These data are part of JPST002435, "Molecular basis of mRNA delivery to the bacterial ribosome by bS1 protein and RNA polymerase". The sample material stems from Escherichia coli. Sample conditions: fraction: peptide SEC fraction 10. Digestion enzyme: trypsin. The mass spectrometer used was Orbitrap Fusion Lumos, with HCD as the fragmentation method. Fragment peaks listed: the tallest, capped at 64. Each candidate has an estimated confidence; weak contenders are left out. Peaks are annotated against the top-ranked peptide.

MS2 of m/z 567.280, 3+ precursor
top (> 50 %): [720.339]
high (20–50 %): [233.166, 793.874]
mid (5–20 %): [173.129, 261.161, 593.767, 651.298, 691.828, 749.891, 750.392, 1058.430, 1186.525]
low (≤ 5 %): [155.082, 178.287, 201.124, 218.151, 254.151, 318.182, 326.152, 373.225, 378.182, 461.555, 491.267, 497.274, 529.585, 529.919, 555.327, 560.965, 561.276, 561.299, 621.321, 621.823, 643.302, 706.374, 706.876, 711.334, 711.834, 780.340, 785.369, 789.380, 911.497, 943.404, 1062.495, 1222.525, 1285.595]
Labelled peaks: y3 +C(+71.04)GK (378.182) | y4 +L (491.267) | y5 +C(+57.02) (651.298) | y5^2 (326.152) | y6 +E (780.340) | y7 +Y (943.404) | y8 +D (1058.430) | y9 +K (1186.525) | y9^2 (593.767) | y10 +V (1285.595) | y10^2 (643.302) | y11^2 +P (691.828) | y11^3 (461.555) | y12^2 +G (720.339) | y13^2 +F (793.874) | y13^3 (529.585) | b2 +IF (261.161) | b3 +G (318.182) | y12-18^2 (711.334) | a2 (233.166) | p-18^3 (561.276) | int(GP) (155.082) | int(GPV) (254.151) | y13^3 iso1 (529.919) | y12-18^2 iso1 (711.834)
Proposed peptides:
- IFGPVKDYEC(+57.02)LC(+71.04)GK, probability 0.75